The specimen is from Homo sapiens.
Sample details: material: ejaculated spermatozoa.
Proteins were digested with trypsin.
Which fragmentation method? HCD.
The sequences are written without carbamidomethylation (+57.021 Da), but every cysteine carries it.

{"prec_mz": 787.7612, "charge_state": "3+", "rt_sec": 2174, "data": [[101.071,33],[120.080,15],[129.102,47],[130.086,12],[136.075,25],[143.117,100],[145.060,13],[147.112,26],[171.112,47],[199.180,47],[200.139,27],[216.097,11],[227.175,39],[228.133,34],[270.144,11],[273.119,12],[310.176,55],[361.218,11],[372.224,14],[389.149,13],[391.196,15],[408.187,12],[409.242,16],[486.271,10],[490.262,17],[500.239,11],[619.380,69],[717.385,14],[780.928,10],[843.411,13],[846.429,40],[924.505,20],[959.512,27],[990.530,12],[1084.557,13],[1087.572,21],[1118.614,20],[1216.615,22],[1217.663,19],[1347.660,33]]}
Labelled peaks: 147.11 y1 +K; 310.18 y2 +Y; 409.24 y3 +V; 619.38 y5 +PL; 990.53 y8 +QQD; 1118.61 y9 +K; 780.93 y13^2; 924.51 y16^2 +STV; 171.11 b2 +GL; 228.13 b3 +G; 129.10 y1-H2O; 130.09 y1-NH3; 717.39 y6-NH3; 1087.57 y20-NH3^2; 143.12 a2; 200.14 a3; 145.06 GS internal; 216.10 SQ internal; 273.12 GSQ internal; 101.07 imm Q; 136.08 imm Y
Plausible peptides:
  GLGSQASTVTEIVKQQDPLVYK (90%)
Modified residues: none | Elemental formula: C104H173N27O35 | Calculated mass: 2360.2587 Da | Mass error: +1.3 ppm | Intensity explained: 62% | Organism: Homo sapiens | Precursor neutral mass: 2360.262 Da | Order taken from the database: G1-L2, S4-A6, S7-V9, T10-V13, Q15-D17, P18-L19